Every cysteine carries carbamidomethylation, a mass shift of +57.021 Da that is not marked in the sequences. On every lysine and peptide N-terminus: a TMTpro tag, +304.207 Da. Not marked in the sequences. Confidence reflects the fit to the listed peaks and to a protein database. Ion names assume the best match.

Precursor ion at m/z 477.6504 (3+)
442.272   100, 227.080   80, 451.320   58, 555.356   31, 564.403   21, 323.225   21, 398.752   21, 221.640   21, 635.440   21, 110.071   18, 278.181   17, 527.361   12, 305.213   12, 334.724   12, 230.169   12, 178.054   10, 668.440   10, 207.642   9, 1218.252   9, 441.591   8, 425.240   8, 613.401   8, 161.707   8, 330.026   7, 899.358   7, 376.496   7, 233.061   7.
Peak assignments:
110.071	Imm-H
221.640	b1++
278.181	b2++
305.213	cleaved tag
334.724	b3++
398.752	b4++
442.272	b1
451.320	y1
527.361	a2
555.356	b2
564.403	y2
635.440	y3
668.440	b3
Proposed peptide: HLLQAIK 98%
Chemical formula: C54[13C]14H117N13[15N]4O15
Mass error: +1.9 ppm
Matched intensity: 64%
Cleavages seen: 6 of 6
Observed mass: 1429.929 Da
Residues whose order the peaks leave open: none

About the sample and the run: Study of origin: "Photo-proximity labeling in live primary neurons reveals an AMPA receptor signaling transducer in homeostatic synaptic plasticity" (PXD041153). The sample is from Rattus norvegicus. Protein digestion was performed with trypsin. Spectra were acquired on Orbitrap Exploris 480. Fragment peaks have been charge-reduced to 1+ wherever their charge could be determined.